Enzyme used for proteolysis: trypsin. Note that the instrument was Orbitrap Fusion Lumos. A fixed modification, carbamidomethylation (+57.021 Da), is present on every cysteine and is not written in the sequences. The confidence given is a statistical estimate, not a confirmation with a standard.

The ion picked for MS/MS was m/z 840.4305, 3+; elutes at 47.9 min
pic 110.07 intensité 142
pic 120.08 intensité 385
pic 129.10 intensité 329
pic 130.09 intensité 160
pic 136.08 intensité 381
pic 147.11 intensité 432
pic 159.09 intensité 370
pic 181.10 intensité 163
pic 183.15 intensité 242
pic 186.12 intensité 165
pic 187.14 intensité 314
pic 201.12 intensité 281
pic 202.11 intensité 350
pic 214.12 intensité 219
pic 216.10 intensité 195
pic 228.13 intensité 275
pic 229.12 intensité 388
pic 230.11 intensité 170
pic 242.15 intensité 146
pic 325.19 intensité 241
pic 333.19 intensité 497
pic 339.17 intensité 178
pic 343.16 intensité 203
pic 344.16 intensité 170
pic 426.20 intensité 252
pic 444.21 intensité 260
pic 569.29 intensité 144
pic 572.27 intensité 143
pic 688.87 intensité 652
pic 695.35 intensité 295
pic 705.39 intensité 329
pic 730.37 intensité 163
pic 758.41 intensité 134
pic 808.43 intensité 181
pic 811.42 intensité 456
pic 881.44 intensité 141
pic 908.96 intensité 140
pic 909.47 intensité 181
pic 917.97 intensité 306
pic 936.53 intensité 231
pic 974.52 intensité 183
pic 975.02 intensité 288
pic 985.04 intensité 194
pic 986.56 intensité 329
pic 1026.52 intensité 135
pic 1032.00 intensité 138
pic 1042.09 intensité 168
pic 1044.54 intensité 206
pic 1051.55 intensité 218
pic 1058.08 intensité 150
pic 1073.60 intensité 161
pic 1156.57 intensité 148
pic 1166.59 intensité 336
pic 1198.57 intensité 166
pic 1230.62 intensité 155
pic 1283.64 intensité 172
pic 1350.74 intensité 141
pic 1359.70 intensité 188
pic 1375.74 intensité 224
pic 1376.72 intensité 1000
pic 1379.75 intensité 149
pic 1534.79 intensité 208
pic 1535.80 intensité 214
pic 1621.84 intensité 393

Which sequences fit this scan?
LDNTQLNVSGTPLN[+0.9840]DKLNTFWK
Certainty: confident, 99%

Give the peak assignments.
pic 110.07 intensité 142 [none]
pic 120.08 intensité 385 [imm. F]
pic 129.10 intensité 329 [y1-H2O]
pic 130.09 intensité 160 [y1-NH3]
pic 136.08 intensité 381 [none]
pic 147.11 intensité 432 [y1]
pic 159.09 intensité 370 [imm. W]
pic 181.10 intensité 163 [none]
pic 183.15 intensité 242 [none]
pic 186.12 intensité 165 [internal NV-CO]
pic 187.14 intensité 314 [none]
pic 201.12 intensité 281 [a2]
pic 202.11 intensité 350 [none]
pic 214.12 intensité 219 [internal NV]
pic 216.10 intensité 195 [internal NT]
pic 228.13 intensité 275 [internal LN]
pic 229.12 intensité 388 [b2]
pic 230.11 intensité 170 [internal TQ]
pic 242.15 intensité 146 [internal QL]
pic 325.19 intensité 241 [none]
pic 333.19 intensité 497 [y2]
pic 339.17 intensité 178 [none]
pic 343.16 intensité 203 [b3]
pic 344.16 intensité 170 [internal NTQ]
pic 426.20 intensité 252 [b4-H2O]
pic 444.21 intensité 260 [b4]
pic 569.29 intensité 144 [internal PLN[+0.9840]DK]
pic 572.27 intensité 143 [b5]
pic 688.87 intensité 652 [y11 2+]
pic 695.35 intensité 295 [y5]
pic 705.39 intensité 329 [none]
pic 730.37 intensité 163 [y12-H2O 2+]
pic 758.41 intensité 134 [none]
pic 808.43 intensité 181 [y6]
pic 811.42 intensité 456 [y14 2+]
pic 881.44 intensité 141 [b8-NH3]
pic 908.96 intensité 140 [y16-H2O 2+]
pic 909.47 intensité 181 [y16-NH3 2+]
pic 917.97 intensité 306 [y16 2+]
pic 936.53 intensité 231 [y7]
pic 974.52 intensité 183 [y17 2+]
pic 975.02 intensité 288 [y17 2+ M+1]
pic 985.04 intensité 194 [none]
pic 986.56 intensité 329 [none]
pic 1026.52 intensité 135 [none]
pic 1032.00 intensité 138 [none]
pic 1042.09 intensité 168 [none]
pic 1044.54 intensité 206 [none]
pic 1051.55 intensité 218 [y8]
pic 1058.08 intensité 150 [none]
pic 1073.60 intensité 161 [none]
pic 1156.57 intensité 148 [none]
pic 1166.59 intensité 336 [y9]
pic 1198.57 intensité 166 [none]
pic 1230.62 intensité 155 [none]
pic 1283.64 intensité 172 [none]
pic 1350.74 intensité 141 [none]
pic 1359.70 intensité 188 [y11-NH3]
pic 1375.74 intensité 224 [none]
pic 1376.72 intensité 1000 [y11]
pic 1379.75 intensité 149 [none]
pic 1534.79 intensité 208 [y13]
pic 1535.80 intensité 214 [y13 M+1]
pic 1621.84 intensité 393 [none]

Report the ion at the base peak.
The peak at m/z 1376.72 belongs to y11, i.e. the last 11 residues (PLNDKLNTFWK), charge 1+.

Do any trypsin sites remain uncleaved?
1, located after K16.

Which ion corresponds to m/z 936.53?
The peak at m/z 936.53 is assigned to y7, which represents the last 7 residues (KLNTFWK), charge 1+.